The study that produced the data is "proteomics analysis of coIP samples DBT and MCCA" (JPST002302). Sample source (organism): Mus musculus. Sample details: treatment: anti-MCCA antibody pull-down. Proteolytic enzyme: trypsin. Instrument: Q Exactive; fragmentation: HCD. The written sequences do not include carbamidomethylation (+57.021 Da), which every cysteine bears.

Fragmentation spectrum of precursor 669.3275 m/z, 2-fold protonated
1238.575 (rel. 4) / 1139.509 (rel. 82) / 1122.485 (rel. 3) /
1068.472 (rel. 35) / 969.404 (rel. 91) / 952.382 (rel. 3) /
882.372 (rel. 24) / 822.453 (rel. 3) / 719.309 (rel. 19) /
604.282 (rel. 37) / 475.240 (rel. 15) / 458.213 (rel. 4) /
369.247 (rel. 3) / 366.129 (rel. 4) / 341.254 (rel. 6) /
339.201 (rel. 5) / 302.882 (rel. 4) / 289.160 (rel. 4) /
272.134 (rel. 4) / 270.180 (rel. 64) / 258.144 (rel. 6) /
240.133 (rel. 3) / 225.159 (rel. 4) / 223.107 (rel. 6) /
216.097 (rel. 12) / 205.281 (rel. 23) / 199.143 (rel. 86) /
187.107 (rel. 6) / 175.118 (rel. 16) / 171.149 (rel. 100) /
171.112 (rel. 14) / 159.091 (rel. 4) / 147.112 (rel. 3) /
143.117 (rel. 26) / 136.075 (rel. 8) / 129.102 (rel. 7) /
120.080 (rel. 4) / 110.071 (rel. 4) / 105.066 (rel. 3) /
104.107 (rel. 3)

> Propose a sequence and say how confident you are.
* VVAVSYDEWNR [0.99]

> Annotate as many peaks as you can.
136.075 -> imm. Y, 143.117 -> internal-VA-28, 159.091 -> imm. W, 171.112 -> internal-VA, 171.149 -> a2, 175.118 -> y1, 187.107 -> internal-VS, 199.143 -> b2, 240.133 -> internal-AVS-18, 258.144 -> internal-AVS, 270.180 -> b3, 272.134 -> y2-17, 289.160 -> y2, 341.254 -> a4, 366.129 -> internal-SYD, 369.247 -> b4, 458.213 -> y3-17, 475.240 -> y3, 604.282 -> y4, 719.309 -> y5, 882.372 -> y6, 952.382 -> y7-17, 969.404 -> y7, 1068.472 -> y8, 1122.485 -> y9-17, 1139.509 -> y9, 1238.575 -> y10

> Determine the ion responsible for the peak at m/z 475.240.
mz=475.240; ion=y3; description=the last 3 residues (WNR), charge 1+

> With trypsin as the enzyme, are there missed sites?
Missed cleavages: none.

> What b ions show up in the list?
b2, b3 and b4.